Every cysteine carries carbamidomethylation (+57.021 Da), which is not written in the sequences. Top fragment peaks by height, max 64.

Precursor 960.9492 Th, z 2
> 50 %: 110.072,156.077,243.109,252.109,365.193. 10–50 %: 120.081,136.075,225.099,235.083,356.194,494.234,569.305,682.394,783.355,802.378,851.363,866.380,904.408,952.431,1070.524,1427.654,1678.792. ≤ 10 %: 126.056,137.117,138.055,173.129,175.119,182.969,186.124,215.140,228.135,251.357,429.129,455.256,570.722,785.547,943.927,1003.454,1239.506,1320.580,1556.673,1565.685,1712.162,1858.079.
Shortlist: {"NHIENQDECVLNVISH": "confident, 99%"}
Elemental formula: C79H125N25O29S
Precursor error: +2.2 ppm
Source protein: Large ribosomal subunit protein mL37 (MRPL37, Q9BZE1)
Residues: 145-160
Peak annotations:
252.109: b2
243.109: y2
156.077: y1
110.072: imm. H
365.193: b3
235.083: b2-17
952.431: parent-17(2+)
356.194: y3
225.099: y2-18
682.394: y6
1427.654: y12
569.305: y5
851.363: b7
494.234: b4
1070.524: y9
1678.792: b14
783.355: b13(2+)
1239.506: b10
455.256: y4
570.722: b9(2+)
1565.685: b13
228.135: internal LN
1556.673: y13

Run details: Organism: Homo sapiens. Sample conditions: material: formalin-fixed paraffin-embedded tumor tissue; clinical group: diffuse large B-cell lymphoma; mixed: patient tumor and super-SILAC cell line standard; extract: tryptic peptides, strong anion exchange fractionation. Acquired with HCD fragmentation.